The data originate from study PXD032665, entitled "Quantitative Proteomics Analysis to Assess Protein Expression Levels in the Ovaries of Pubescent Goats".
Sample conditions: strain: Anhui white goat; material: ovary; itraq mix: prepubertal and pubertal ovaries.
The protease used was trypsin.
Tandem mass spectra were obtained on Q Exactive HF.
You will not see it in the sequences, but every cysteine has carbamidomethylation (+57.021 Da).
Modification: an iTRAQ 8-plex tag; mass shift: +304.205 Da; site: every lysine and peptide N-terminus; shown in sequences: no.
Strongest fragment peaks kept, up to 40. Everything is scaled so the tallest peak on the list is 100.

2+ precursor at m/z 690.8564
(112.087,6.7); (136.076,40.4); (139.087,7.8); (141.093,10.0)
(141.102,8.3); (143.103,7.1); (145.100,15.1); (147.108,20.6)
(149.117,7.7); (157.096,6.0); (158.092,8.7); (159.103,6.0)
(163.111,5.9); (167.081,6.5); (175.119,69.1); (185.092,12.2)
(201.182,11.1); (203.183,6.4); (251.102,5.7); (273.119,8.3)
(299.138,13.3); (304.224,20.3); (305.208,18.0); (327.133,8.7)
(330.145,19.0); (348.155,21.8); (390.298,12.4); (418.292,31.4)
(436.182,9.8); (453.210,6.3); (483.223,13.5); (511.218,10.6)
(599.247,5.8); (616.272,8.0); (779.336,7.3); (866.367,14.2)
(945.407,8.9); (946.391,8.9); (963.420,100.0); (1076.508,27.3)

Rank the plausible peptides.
{"IPSYYYDR": "99%"}

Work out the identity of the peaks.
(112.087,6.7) [immonium R-NH3]; (136.076,40.4) [immonium Y]; (139.087,7.8) [none]; (141.093,10.0) [none]
(141.102,8.3) [none]; (143.103,7.1) [none]; (145.100,15.1) [none]; (147.108,20.6) [none]
(149.117,7.7) [none]; (157.096,6.0) [PS-CO internal]; (158.092,8.7) [y1-NH3]; (159.103,6.0) [none]
(163.111,5.9) [none]; (167.081,6.5) [PS-H2O internal]; (175.119,69.1) [y1]; (185.092,12.2) [PS internal]
(201.182,11.1) [none]; (203.183,6.4) [none]; (251.102,5.7) [SY internal]; (273.119,8.3) [y2-NH3]
(299.138,13.3) [YY-CO internal]; (304.224,20.3) [none]; (305.208,18.0) [none]; (327.133,8.7) [YY internal]
(330.145,19.0) [PSY-H2O internal]; (348.155,21.8) [PSY internal]; (390.298,12.4) [a1]; (418.292,31.4) [b1]
(436.182,9.8) [y3-NH3]; (453.210,6.3) [y3]; (483.223,13.5) [none]; (511.218,10.6) [PSYY internal]
(599.247,5.8) [y4-NH3]; (616.272,8.0) [y4]; (779.336,7.3) [y5]; (866.367,14.2) [y6]
(945.407,8.9) [y7-H2O]; (946.391,8.9) [y7-NH3]; (963.420,100.0) [y7]; (1076.508,27.3) [none]

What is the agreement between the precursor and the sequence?
Calc. m/z 690.8587, error -3.3 ppm.